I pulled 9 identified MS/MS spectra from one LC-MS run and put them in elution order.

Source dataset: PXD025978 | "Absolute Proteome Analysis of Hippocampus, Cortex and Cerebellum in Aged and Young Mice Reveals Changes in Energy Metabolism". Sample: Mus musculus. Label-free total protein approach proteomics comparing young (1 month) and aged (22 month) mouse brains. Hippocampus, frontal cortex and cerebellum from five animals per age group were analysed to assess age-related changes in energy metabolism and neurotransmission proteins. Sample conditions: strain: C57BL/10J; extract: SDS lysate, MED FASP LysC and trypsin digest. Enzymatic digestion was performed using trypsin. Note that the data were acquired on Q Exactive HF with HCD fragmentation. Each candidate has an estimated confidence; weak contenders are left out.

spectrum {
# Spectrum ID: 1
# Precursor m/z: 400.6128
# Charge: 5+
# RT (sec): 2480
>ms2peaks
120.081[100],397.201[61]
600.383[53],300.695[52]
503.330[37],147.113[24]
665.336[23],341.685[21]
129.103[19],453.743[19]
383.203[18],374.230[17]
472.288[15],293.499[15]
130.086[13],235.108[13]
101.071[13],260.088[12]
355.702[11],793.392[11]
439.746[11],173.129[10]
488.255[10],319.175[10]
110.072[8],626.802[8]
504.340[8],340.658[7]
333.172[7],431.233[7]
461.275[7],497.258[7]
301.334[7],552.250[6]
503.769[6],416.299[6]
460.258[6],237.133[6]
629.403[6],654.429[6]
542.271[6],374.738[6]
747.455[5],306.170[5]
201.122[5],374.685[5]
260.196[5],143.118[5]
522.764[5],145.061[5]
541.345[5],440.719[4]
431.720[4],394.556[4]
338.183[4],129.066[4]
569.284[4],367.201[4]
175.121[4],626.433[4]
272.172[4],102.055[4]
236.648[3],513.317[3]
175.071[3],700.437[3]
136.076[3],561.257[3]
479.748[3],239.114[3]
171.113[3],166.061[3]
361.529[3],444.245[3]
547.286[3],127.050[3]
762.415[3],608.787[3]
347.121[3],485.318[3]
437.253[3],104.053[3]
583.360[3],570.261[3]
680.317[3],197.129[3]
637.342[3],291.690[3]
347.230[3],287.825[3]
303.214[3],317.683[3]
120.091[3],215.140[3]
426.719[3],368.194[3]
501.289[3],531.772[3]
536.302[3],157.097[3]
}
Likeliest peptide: IEREHQISSGDFPSLRK (99%)
What each peak is: immonium F = 120.081 | b6++ = 397.201 | y5 = 600.383 | y5++ = 300.695 | y4 = 503.330 | y1 = 147.113 | b5 = 665.336 | y1-H2O = 129.103 | b7++ = 453.743 | y6++ = 374.230 | y1-NH3 = 130.086 | immonium Q = 101.071 | int SGD = 260.088 | b6 = 793.392 | int IS-CO = 173.129 | b8-H2O++ = 488.255 | immonium H = 110.072 | b11++ = 626.802 | b5++ = 333.172 | b8++ = 497.258 | int EREH = 552.250 | y9++ = 503.769 | y3 = 416.299 | y8++ = 460.258 | y6 = 747.455 | int IS = 201.122 | int SG = 145.061 | b10++ = 569.284 | immonium E = 102.055 | int SS = 175.071 | y10++ = 547.286 | int SG-H2O = 127.050 | int SSGD = 347.121 | y4-H2O = 485.318 | y5-NH3 = 583.360 | a5 = 637.342 | y5-H2O++ = 291.690 | y2 = 303.214 | a2 = 215.140 | b9-H2O++ = 531.772

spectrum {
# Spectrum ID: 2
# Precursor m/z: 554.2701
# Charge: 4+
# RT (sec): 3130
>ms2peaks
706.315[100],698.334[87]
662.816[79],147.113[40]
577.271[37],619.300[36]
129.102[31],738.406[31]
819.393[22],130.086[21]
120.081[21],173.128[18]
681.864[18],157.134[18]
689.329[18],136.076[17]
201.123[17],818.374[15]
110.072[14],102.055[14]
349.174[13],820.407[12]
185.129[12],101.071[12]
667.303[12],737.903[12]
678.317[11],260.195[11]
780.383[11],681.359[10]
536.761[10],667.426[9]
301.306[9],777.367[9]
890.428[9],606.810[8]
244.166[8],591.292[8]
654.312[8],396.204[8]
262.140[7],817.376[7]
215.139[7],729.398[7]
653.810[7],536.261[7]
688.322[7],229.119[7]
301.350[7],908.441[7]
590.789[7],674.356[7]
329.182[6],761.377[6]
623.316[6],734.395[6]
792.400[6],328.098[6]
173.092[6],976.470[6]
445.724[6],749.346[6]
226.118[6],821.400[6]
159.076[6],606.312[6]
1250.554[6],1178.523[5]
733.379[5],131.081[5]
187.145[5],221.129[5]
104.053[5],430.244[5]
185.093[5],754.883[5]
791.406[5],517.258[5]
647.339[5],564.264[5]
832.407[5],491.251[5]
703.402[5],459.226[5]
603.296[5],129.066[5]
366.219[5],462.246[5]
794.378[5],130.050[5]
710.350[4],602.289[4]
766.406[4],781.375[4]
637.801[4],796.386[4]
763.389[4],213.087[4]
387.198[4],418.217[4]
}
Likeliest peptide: GRTFDEIASGFRQGGASQSDK (99%)
What each peak is: b6 = 706.315 | y14++ = 698.334 | y13++ = 662.816 | y1 = 147.113 | b5 = 577.271 | y12++ = 619.300 | y1-H2O = 129.102 | b7 = 819.393 | y1-NH3 = 130.086 | immonium F = 120.081 | int IA-CO = 157.134 | y14-H2O++ = 689.329 | immonium E = 102.055 | y3 = 349.174 | int IA = 185.129 | immonium Q = 101.071 | a6 = 678.317 | b8 = 890.428 | b11++ = 591.292 | y13-NH3++ = 654.312 | y2 = 262.140 | y13-H2O++ = 653.810 | y11++ = 590.789 | int IASG = 329.182 | b8++ = 445.724 | y8 = 749.346 | int AS = 159.076 | int AS-CO = 131.081 | y15++ = 754.883 | a7 = 791.406 | y10++ = 517.258 | y5 = 564.264 | y4-H2O = 459.226 | int GA = 129.066 | b4 = 462.246 | b15-H2O++ = 781.375

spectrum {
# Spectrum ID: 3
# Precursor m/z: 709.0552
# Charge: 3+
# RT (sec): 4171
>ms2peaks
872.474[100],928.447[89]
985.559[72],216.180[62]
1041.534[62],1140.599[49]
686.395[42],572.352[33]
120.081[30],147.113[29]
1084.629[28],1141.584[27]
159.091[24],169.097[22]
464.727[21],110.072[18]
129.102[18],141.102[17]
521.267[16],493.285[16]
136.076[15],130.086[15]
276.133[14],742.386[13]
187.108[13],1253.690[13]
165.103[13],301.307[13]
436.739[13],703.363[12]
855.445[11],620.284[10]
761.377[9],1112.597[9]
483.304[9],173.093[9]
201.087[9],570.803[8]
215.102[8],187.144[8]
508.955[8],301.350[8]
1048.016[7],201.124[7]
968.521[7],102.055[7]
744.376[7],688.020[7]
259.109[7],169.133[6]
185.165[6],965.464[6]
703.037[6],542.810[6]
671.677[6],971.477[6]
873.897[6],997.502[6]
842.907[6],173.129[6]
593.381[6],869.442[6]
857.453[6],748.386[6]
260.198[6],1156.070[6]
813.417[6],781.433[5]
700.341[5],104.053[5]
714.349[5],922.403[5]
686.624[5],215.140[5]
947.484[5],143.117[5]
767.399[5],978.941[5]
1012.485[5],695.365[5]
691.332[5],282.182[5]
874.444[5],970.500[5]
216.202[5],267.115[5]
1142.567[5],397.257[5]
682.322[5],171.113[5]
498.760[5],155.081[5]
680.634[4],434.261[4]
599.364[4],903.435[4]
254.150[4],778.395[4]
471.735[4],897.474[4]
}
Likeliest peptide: GRVAVGSDADLVIWNPRATK (99%)
What each peak is: y7 = 872.474 | b10 = 928.447 | y8 = 985.559 | b11 = 1041.534 | b12 = 1140.599 | y6 = 686.395 | y5 = 572.352 | y1 = 147.113 | y9 = 1084.629 | immonium W = 159.091 | b10++ = 464.727 | y1-H2O = 129.102 | b11++ = 521.267 | y8++ = 493.285 | y1-NH3 = 130.086 | b8 = 742.386 | b13 = 1253.690 | y7++ = 436.739 | y7-NH3 = 855.445 | b5 = 483.304 | int AT = 173.093 | b12++ = 570.803 | y8-NH3 = 968.521 | y9++ = 542.810 | b9 = 813.417 | int VA-CO = 143.117 | int VA = 171.113 | int AT-H2O = 155.081 | y10++ = 599.364

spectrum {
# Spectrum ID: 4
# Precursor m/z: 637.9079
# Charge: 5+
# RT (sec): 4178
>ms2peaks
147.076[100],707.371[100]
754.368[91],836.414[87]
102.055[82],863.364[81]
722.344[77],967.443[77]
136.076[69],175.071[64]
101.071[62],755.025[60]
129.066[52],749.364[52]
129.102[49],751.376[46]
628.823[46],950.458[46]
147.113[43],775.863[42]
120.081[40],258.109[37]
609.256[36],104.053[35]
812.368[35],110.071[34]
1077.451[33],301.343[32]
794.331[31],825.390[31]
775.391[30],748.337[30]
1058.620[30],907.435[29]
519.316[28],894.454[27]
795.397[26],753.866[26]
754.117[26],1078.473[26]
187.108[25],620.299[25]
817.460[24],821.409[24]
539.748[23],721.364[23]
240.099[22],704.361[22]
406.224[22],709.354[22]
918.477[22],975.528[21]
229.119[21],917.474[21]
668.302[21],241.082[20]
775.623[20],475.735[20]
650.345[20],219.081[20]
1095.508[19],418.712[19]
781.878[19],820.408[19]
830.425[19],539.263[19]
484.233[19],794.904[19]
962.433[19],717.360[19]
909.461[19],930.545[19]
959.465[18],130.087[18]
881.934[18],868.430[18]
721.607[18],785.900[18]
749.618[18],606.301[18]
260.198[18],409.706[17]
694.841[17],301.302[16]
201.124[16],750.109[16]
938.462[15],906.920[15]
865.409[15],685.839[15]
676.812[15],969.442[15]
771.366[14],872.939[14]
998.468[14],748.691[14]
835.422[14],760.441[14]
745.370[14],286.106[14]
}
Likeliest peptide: SSEAAHGATLPTRGPELSAQEQMEGMLCRK (99%)
What each peak is: a2 = 147.076 | y6 = 707.371 | y20+++ = 754.368 | y7 = 836.414 | immonium E = 102.055 | y8 = 967.443 | b2 = 175.071 | immonium Q = 101.071 | y1-H2O = 129.102 | y1 = 147.113 | immonium M = 104.053 | b9 = 812.368 | immonium H = 110.071 | b9-H2O = 794.331 | b10-H2O = 907.435 | y4 = 519.316 | y9-NH3 = 1078.473 | y9-NH3++ = 539.748 | y3 = 406.224 | b19++ = 917.474 | y11-NH3++ = 668.302 | y5 = 650.345 | y9 = 1095.508 | y7++ = 418.712 | b16++ = 781.878 | y9-H2O++ = 539.263 | y8++ = 484.233 | b15++ = 717.360 | y1-NH3 = 130.087 | b18++ = 881.934 | y24+++ = 868.430 | y7-H2O++ = 409.706 | y11++ = 676.812 | b18-H2O++ = 872.939 | b3-H2O = 286.106

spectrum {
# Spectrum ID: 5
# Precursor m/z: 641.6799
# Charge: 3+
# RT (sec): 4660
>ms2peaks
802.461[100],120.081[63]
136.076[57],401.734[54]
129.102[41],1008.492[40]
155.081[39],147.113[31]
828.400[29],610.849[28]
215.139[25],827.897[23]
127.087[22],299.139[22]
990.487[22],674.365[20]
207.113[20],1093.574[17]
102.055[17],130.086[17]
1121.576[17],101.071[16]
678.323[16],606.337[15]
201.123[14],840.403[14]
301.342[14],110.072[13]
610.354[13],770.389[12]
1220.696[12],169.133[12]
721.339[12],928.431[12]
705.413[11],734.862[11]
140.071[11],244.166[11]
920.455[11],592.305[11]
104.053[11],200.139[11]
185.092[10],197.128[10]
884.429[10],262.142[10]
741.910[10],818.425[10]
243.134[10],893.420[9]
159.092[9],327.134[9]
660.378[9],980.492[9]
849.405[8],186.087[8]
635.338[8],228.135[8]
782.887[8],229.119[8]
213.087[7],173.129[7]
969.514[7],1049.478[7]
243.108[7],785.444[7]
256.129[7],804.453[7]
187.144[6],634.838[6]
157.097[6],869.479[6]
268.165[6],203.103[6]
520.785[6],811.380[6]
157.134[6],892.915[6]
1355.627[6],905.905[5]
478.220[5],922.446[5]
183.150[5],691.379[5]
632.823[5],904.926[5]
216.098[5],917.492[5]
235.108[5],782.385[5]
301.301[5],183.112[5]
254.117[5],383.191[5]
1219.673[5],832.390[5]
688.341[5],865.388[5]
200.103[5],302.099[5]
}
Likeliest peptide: ANMLRTFSSIPVSRICK (90%)
What each peak is: y7 = 802.461 | immonium F = 120.081 | y7++ = 401.734 | y1-H2O = 129.102 | b9 = 1008.492 | y1 = 147.113 | b9-H2O = 990.487 | y1-NH3 = 130.086 | b10 = 1121.576 | y5 = 606.337 | y6 = 705.413 | immonium M = 104.053 | a9 = 980.492 | b2 = 186.087 | y15++ = 869.479 | y16-H2O++ = 917.492

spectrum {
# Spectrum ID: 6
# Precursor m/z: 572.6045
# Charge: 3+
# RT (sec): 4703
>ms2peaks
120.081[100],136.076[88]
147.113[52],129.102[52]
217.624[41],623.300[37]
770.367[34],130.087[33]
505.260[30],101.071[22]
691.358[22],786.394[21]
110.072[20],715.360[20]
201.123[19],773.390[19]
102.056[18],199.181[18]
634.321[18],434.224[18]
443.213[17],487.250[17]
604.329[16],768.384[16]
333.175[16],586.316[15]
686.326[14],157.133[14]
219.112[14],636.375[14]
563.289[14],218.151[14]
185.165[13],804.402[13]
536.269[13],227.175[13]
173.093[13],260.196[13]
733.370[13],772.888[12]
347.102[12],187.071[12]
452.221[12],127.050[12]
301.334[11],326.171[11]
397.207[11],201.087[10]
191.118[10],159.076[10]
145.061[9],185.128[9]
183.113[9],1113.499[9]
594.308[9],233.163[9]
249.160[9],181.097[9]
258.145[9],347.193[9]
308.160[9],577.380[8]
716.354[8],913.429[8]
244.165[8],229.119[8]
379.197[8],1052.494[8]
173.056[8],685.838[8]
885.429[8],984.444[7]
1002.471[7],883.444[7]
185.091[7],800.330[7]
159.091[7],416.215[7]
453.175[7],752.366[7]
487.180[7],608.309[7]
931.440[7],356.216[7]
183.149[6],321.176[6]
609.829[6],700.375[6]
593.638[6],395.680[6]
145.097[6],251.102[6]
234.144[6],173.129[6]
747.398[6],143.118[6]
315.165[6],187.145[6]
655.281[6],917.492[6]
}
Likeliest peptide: SGQSALCDALFSSQSSK (90%)
What each peak is: immonium F = 120.081 | y1 = 147.113 | y1-H2O = 129.102 | y6 = 623.300 | y7 = 770.367 | y1-NH3 = 130.087 | immonium Q = 101.071 | y5 = 536.269 | b2-H2O = 127.050 | b2 = 145.061 | y10-NH3 = 1052.494 | y8 = 883.444 | y3 = 321.176 | y2 = 234.144

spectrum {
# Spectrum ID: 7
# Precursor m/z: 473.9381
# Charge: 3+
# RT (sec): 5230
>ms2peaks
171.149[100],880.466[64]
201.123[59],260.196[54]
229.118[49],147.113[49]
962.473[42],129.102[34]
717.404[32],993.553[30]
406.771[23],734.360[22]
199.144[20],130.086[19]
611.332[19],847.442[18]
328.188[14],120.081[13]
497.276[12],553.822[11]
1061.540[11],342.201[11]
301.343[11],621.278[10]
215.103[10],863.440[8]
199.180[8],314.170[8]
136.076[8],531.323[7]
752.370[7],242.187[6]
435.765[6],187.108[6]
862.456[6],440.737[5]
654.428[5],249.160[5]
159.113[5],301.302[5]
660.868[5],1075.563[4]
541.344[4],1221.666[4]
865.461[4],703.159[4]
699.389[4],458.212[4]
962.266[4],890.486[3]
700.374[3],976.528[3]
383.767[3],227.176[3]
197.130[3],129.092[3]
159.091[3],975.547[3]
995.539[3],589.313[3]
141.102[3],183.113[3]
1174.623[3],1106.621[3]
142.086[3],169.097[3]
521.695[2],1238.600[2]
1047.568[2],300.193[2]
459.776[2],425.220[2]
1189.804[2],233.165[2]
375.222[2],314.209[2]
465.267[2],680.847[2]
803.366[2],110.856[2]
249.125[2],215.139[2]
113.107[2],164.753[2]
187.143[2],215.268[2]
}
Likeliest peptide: VVDLLYWRDIK (99%)
What each peak is: a2 = 171.149 | y6 = 880.466 | int DL-CO = 201.123 | y2 = 260.196 | int DL = 229.118 | y1 = 147.113 | y1-H2O = 129.102 | y5 = 717.404 | y7 = 993.553 | b2 = 199.144 | y1-NH3 = 130.086 | y9++ = 611.332 | int VDL = 328.188 | y7++ = 497.276 | y8++ = 553.822 | int DLL = 342.201 | int YWRD = 621.278 | int VD = 215.103 | y6-NH3 = 863.440 | int LL-CO = 199.180 | b3 = 314.170 | immonium Y = 136.076 | y4 = 531.323 | y2-H2O = 242.187 | int VD-CO = 187.108 | y6-H2O = 862.456 | y6++ = 440.737 | y10++ = 660.868 | y9 = 1221.666 | y5-H2O = 699.389 | int WRD = 458.212 | y5-NH3 = 700.374 | y7-NH3 = 976.528 | int LL = 227.176 | immonium W = 159.091 | y7-H2O = 975.547 | y8 = 1106.621 | y3 = 375.222

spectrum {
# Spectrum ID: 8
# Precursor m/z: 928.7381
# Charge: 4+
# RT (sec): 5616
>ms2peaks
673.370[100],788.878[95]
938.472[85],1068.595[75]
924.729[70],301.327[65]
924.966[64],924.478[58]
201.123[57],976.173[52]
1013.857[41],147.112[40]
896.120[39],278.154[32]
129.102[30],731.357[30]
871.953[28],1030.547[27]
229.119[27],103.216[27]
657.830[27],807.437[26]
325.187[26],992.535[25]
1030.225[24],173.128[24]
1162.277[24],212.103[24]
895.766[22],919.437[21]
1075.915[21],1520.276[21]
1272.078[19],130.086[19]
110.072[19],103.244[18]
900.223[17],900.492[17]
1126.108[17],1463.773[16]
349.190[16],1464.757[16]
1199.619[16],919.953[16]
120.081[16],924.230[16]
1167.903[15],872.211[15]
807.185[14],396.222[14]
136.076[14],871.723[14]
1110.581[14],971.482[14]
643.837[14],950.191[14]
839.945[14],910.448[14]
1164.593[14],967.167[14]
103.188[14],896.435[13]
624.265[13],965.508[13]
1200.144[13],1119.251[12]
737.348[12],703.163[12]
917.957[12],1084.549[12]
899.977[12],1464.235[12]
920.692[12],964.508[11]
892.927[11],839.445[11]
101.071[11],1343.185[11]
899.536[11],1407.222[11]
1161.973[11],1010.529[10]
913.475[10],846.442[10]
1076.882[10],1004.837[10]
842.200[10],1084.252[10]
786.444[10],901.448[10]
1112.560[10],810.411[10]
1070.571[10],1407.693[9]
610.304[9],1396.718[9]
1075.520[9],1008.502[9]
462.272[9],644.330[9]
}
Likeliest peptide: DIEEHLQRVGHFDPVTRSPLTQEQLIPNLAMK (99%)
What each peak is: y6 = 673.370 | b13++ = 788.878 | b24+++ = 938.472 | y19++ = 1068.595 | parent-NH3++++ isotope = 924.729 | parent-NH3++++ = 924.478 | a2 = 201.123 | b25+++ = 976.173 | b26+++ = 1013.857 | y1 = 147.112 | y2 = 278.154 | y1-H2O = 129.102 | b12++ = 731.357 | b2 = 229.119 | b11++ = 657.830 | int IPN = 325.187 | y26+++ = 992.535 | y27+++ = 1030.225 | int PN = 212.103 | y28+++ = 1075.915 | b26++ = 1520.276 | y1-NH3 = 130.086 | immonium H = 110.072 | y31++++ isotope = 900.223 | y20++ = 1126.108 | y3 = 349.190 | y31+++ = 1199.619 | immonium F = 120.081 | parent-H2O++++ = 924.230 | int PNLA = 396.222 | b5 = 624.265 | b6 = 737.348 | y31++++ = 899.977 | y29++++ = 839.445 | immonium Q = 101.071 | b23++ = 1343.185 | y8 = 899.536 | b24++ = 1407.222 | y7 = 786.444 | y4 = 462.272

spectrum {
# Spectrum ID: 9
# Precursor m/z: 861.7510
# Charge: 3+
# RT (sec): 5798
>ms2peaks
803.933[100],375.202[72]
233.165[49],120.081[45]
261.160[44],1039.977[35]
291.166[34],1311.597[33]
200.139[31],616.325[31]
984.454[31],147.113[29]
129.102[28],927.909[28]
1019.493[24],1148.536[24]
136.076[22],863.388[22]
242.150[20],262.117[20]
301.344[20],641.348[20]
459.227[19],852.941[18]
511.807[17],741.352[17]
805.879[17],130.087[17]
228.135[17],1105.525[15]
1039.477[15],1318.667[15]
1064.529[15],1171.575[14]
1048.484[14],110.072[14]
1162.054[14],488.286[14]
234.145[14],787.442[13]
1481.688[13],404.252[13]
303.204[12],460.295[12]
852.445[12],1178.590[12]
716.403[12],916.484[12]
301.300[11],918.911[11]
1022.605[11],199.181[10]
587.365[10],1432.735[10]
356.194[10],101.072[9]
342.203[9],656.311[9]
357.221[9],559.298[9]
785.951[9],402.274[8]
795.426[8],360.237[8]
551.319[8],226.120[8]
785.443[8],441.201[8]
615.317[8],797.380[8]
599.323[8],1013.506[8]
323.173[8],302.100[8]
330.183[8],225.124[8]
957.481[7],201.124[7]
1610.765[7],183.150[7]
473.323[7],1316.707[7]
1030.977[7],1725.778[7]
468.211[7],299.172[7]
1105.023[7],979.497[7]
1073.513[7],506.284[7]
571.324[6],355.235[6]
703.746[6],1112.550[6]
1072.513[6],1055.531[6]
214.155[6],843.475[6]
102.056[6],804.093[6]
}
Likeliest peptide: IFNIQLEDEGLYECEAENIRGK (99%)
What each peak is: b3 = 375.202 | a2 = 233.165 | immonium F = 120.081 | b2 = 261.160 | y18-NH3++ = 1039.977 | y11 = 1311.597 | int NI-CO = 200.139 | y17++ = 984.454 | y1 = 147.113 | y1-H2O = 129.102 | y16++ = 927.909 | y9 = 1019.493 | y10 = 1148.536 | immonium Y = 136.076 | y15++ = 863.388 | int IQ = 242.150 | int FN = 262.117 | y13++ = 741.352 | y14++ = 805.879 | y1-NH3 = 130.087 | int NI = 228.135 | y19++ isotope = 1105.525 | y18-H2O++ = 1039.477 | y18++ = 1048.484 | y20++ = 1162.054 | b4 = 488.286 | y7 = 787.442 | y13 = 1481.688 | y6 = 716.403 | y8 = 916.484 | y16-H2O++ = 918.911 | y5 = 587.365 | int NIQ = 356.194 | immonium Q = 101.072 | y11++ = 656.311 | y3 = 360.237 | b5-NH3 = 599.323 | int DEG = 302.100 | y14 = 1610.765 | y4 = 473.323 | y15 = 1725.778 | y19++ = 1105.023 | int IQL = 355.235 | int IQ-CO = 214.155 | immonium E = 102.056
Likely also present: DPLDAFARGEVFIGSK/2 at m/z 861.45, with y2 = 234.145 | y3 = 291.166 | y4 = 404.252 | b4 = 441.201 | y5 = 551.319 | b11 = 1171.575